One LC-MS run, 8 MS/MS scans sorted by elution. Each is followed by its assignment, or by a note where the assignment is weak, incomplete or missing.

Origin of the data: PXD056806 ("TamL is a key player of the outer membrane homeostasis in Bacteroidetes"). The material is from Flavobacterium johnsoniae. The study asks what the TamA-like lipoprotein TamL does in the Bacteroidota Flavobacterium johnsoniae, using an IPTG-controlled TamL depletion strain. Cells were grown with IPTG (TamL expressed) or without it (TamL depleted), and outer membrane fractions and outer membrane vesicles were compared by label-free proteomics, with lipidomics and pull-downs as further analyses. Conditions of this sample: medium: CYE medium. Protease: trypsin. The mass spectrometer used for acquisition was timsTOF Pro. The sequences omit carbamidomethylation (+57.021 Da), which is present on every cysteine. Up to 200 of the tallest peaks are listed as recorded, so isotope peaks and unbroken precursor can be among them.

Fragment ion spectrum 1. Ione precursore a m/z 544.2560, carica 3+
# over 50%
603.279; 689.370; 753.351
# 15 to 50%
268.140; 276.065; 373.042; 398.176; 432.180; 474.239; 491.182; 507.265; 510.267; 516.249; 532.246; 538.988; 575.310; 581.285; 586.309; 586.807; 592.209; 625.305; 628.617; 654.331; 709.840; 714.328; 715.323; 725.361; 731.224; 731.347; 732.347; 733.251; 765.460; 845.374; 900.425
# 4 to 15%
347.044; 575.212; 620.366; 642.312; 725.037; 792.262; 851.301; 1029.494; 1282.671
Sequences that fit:
  HTSAIDQFQAN(deam)GANR, moderate, 70%
  HTSAIDQFQANGAN(deam)R, very low, 15%
  anything else, very low, 15%
Same sequence; the site is what is uncertain.
Protein: Starch-binding associating with outer membrane (SAMN05444388_103165, A0A1M5KPU8); Species: Flavobacterium johnsoniae
Annotation for the leading candidate: [(532.246, "y5"), (603.279, "y6"), (731.347, "y7"), (510.267, "b5"), (625.305, "b6"), (753.351, "b7"), (900.425, "b8"), (714.328, "y7-NH3"), (725.361, "a7")]

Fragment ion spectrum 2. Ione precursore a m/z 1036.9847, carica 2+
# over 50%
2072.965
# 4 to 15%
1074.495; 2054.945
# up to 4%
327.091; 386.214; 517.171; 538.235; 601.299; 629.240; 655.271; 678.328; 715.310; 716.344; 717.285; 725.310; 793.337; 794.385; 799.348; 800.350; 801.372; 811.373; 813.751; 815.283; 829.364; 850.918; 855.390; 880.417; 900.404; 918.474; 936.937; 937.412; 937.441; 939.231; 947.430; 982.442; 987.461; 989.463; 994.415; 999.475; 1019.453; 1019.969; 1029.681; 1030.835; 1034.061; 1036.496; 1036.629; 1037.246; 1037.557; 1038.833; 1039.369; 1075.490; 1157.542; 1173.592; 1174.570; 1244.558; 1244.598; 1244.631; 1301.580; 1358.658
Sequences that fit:
  SIN(deam)GNNDLAVSASNNNTPNR, low, 60%
  SINGNN(deam)DLAVSASNNNTPNR, very low, 15%
  SINGN(deam)NDLAVSASNNNTPNR, very low, 10%
  anything else, very low, 15%
Same sequence; the site is what is uncertain.
Protein: TonB-dependent transporter Oar-like beta-barrel domain-containing protein (Fjoh_3841, A5FD66); Species: Flavobacterium johnsoniae
Annotation for the leading candidate: [(386.214, "y3"), (601.299, "y5"), (987.461, "y9"), (1074.495, "y10"), (850.918, "y16++"), (936.937, "y18++"), (829.364, "b8"), (900.404, "b9"), (999.475, "b10"), (1157.542, "b12"), (1244.598, "b13"), (811.373, "b8-H2O"), (982.442, "b10-NH3"), (801.372, "a8"), (2072.965, "p"), (937.441, "y18++ M+1"), (1075.490, "y10 M+1")]

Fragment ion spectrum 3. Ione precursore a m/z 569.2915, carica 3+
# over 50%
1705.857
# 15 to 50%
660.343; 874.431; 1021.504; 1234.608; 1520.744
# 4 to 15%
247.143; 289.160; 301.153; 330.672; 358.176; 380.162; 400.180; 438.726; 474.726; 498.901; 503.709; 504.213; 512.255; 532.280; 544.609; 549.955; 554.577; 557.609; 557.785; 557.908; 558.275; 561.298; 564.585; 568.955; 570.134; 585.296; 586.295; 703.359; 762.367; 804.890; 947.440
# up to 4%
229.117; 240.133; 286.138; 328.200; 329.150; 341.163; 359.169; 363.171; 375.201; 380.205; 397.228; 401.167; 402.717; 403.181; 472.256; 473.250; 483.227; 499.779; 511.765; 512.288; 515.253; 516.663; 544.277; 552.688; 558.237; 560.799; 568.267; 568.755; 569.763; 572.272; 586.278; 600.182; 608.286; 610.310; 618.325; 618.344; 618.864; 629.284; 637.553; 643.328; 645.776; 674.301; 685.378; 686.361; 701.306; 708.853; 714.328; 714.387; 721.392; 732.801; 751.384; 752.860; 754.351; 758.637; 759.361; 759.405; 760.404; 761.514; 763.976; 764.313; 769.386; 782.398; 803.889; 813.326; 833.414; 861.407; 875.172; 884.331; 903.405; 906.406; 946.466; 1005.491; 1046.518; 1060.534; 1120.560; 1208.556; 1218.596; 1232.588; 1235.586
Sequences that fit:
  GKDGIN(deam)VFDVQKDNR, moderate, 80%
  GKDGINVFDVQKDNR at M+1, very low, 15%
A deamidated peptide is hard to tell from a heavier isotope of the unmodified one.
Protein: Porin (SAMN05444388_101124, A0A1M5FVJ1); Species: Flavobacterium johnsoniae
Annotation for the leading candidate: [(289.160, "y2"), (532.280, "y4"), (660.343, "y5"), (330.672, "y5++"), (759.405, "y6"), (380.205, "y6++"), (874.431, "y7"), (1021.504, "y8"), (1120.560, "y9"), (560.799, "y9++"), (1235.586, "y10"), (703.359, "y12++"), (1520.744, "y13"), (301.153, "b3"), (358.176, "b4"), (586.278, "b6"), (947.440, "b9"), (1046.518, "b10"), (515.253, "y4-NH3"), (1218.596, "y10-NH3"), (643.328, "b12-NH3++"), (286.138, "int. DGI"), (401.167, "int. DGIN(deam)"), (760.404, "y6 M+1")]

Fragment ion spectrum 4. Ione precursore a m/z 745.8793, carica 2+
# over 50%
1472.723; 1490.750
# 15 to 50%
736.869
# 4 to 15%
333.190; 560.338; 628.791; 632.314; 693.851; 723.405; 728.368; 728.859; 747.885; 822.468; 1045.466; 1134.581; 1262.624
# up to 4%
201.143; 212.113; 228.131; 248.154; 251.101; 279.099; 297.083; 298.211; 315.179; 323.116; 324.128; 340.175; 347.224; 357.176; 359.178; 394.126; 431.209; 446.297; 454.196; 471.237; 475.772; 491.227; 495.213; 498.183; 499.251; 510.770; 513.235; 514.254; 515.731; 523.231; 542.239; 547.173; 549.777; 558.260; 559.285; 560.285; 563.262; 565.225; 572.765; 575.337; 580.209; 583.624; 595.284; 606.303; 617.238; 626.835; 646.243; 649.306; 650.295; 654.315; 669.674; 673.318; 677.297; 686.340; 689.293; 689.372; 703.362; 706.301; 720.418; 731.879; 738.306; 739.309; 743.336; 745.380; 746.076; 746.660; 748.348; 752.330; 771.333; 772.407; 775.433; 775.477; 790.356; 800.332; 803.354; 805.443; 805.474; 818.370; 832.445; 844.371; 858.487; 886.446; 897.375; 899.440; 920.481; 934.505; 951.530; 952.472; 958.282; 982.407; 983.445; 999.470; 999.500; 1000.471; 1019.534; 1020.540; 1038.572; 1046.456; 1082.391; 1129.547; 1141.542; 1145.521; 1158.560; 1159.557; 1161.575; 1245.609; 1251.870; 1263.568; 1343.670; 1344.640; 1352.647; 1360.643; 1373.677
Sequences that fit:
  NLENSQ(-nh3)VYNVVTK, low, 50%
  NLEN(-nh3)SQVYNVVTK, very low, 25%
  anything else, very low, 25%
Same sequence; the site is what is uncertain.
Annotation for the leading candidate: [(347.224, "y3"), (446.297, "y4"), (560.338, "y5"), (723.405, "y6"), (822.468, "y7"), (510.770, "y9++"), (1134.581, "y10"), (632.314, "y11++"), (228.131, "b2"), (357.176, "b3"), (558.260, "b5"), (1045.466, "b9"), (1344.640, "b12"), (805.443, "y7-NH3"), (559.285, "y10-NH3++"), (1245.609, "y11-H2O"), (454.196, "b4-NH3"), (736.869, "p-H2O++"), (1490.750, "p")]

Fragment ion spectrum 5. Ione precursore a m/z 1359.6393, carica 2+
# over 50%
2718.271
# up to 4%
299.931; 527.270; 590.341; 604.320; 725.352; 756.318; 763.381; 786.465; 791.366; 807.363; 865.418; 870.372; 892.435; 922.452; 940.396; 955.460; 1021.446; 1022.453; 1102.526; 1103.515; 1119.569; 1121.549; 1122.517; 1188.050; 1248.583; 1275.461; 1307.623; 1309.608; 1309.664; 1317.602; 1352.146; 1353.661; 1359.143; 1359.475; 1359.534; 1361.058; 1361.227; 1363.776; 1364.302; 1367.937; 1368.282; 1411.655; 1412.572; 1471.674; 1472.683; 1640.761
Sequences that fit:
  LYAQQ(deam)WTEVQYPQETQYDLTGR, very low, 20%
  LYAQ(deam)QWTEVQYPQETQYDLTGR, very low, 20%
  LYAQQWTEVQ(deam)YPQETQYDLTGR, very low, 10%
  anything else, low, 50%
Same sequence; the site is what is uncertain.
Annotation for the leading candidate: [(1307.623, "y11"), (791.366, "b6"), (892.435, "b7"), (1021.446, "b8"), (1248.583, "b10"), (1411.655, "b11"), (955.460, "y16-H2O++"), (1102.526, "b9-H2O"), (1103.515, "b9-NH3"), (763.381, "a6"), (2718.271, "p"), (1022.453, "b8 M+1")]

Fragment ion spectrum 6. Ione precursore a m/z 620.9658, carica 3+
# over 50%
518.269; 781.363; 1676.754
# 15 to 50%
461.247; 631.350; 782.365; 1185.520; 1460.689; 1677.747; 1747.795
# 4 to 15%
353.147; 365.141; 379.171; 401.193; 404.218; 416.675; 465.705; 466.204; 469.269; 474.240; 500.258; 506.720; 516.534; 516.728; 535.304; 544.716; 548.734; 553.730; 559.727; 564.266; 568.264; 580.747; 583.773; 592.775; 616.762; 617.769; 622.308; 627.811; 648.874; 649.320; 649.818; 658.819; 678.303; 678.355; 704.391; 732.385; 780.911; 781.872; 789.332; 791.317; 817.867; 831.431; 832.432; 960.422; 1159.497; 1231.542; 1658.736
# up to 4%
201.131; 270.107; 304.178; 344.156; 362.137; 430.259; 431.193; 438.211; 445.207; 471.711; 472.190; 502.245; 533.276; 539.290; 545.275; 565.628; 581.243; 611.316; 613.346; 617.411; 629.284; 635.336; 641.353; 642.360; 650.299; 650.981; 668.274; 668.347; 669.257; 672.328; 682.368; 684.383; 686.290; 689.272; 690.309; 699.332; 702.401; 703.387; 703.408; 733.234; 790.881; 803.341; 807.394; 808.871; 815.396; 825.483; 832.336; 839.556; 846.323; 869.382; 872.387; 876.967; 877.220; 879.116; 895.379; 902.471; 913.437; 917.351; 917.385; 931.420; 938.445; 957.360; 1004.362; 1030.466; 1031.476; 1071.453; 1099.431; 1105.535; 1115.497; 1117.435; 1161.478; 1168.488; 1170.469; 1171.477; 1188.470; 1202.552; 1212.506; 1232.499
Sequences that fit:
  LADTYLMEAEALGGTGAR plus a sodium ion in place of a proton (+21.982 Da), site not determined, high, 90%
Protein: Starch-binding associating with outer membrane (SAMN05444388_101373, A0A1M5GES7); Species: Flavobacterium johnsoniae
Annotation: [(404.218, "y4"), (461.247, "y5"), (518.269, "y6"), (631.350, "y7"), (702.401, "y8"), (831.431, "y9"), (902.471, "y10"), (592.775, "y12++"), (649.320, "y13++"), (1460.689, "y14"), (781.363, "y15++"), (1676.754, "y16"), (1747.795, "y17"), (564.266, "b5"), (1030.466, "b9"), (1159.497, "b10"), (500.258, "y6-H2O"), (613.346, "y7-H2O"), (684.383, "y8-H2O"), (583.773, "y12-H2O++"), (1658.736, "y16-H2O"), (1212.506, "b11-H2O"), (649.818, "y13++ M+1"), (781.872, "y15++ M+1"), (1031.476, "b9 M+1"), (1677.747, "y16 M+1")]

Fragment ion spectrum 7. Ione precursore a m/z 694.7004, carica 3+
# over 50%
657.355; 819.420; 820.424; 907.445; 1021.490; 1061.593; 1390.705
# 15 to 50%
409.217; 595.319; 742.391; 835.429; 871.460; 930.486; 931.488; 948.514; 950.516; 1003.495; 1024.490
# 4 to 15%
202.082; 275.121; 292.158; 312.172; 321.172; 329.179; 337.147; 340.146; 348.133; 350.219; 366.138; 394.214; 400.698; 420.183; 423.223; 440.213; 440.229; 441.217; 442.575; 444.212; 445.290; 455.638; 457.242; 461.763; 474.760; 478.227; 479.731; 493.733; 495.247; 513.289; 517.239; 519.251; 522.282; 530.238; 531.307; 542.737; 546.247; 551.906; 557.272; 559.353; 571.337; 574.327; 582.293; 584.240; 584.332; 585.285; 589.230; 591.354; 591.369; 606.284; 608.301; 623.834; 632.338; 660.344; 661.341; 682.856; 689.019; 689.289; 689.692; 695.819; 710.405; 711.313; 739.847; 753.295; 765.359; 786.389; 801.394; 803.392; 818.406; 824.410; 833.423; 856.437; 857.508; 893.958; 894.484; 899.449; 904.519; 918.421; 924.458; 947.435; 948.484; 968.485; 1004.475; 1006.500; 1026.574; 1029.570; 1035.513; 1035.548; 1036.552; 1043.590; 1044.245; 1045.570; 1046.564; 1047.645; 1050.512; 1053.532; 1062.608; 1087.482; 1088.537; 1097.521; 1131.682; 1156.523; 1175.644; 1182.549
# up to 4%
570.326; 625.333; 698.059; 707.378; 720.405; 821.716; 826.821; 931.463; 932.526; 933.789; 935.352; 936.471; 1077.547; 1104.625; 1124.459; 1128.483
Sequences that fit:
  QLVHIEDLINSYSIQAQ(-nh3)K, low, 60%
  QLVHIEDLINSYSIQ(-nh3)AQK, very low, 15%
  anything else, very low, 25%
Same sequence; the site is what is uncertain.
Annotation for the leading candidate: [(329.179, "y3"), (457.242, "y4"), (570.326, "y5"), (657.355, "y6"), (907.445, "y8"), (1021.490, "y9"), (591.354, "b5"), (720.405, "b6"), (835.429, "b7"), (948.514, "b8"), (474.760, "b8++"), (1061.593, "b9"), (531.307, "b9++"), (1175.644, "b10"), (968.485, "b17++"), (440.213, "y4-NH3"), (803.392, "y7-NH3"), (1003.495, "y9-H2O"), (1004.475, "y9-NH3"), (574.327, "b5-NH3"), (818.406, "b7-NH3"), (409.217, "b7-H2O++"), (930.486, "b8-H2O"), (1043.590, "b9-H2O"), (689.019, "p-NH3+++"), (350.219, "int. LVH"), (478.227, "int. INSY"), (931.488, "b8-H2O M+1")]

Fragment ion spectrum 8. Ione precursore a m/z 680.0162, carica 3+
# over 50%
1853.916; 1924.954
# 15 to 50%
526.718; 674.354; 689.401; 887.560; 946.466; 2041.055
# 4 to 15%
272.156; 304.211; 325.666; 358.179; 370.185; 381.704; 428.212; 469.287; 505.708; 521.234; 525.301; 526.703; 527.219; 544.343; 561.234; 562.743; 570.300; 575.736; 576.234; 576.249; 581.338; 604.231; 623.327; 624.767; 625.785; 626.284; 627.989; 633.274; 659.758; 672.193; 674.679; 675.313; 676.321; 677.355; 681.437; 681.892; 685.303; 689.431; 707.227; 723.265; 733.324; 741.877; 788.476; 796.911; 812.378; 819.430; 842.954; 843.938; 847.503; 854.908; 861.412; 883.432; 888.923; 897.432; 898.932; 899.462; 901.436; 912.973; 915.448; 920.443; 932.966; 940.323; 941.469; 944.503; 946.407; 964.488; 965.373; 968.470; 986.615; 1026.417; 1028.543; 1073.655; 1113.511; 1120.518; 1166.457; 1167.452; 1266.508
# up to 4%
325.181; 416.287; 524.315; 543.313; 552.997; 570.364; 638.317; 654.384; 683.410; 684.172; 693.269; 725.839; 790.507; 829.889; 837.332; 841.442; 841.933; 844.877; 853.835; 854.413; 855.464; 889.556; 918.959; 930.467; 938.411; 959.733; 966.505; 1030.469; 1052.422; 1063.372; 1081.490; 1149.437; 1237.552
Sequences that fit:
  LAGDAQELESVVVTTALGVK and a calcium ion in place of two protons (+37.947 Da), position not fixed by the fragments, high, 90%
Protein: SusC-like TonB-dependent receptor (Fjoh_0403, A5FMY7); Species: Flavobacterium johnsoniae
Annotation: [(416.287, "y4"), (689.431, "y7"), (788.476, "y8"), (887.560, "y9"), (986.615, "y10"), (1073.655, "y11"), (677.355, "y13++"), (741.877, "y14++"), (841.442, "y16++"), (898.932, "y17++"), (1853.916, "y18"), (1924.954, "y19"), (428.212, "b5"), (685.303, "b7"), (965.373, "b9"), (1052.422, "b10"), (570.364, "y6-H2O"), (796.911, "y15-H2O++"), (918.959, "y18-NH3++"), (674.354, "p-NH3+++")]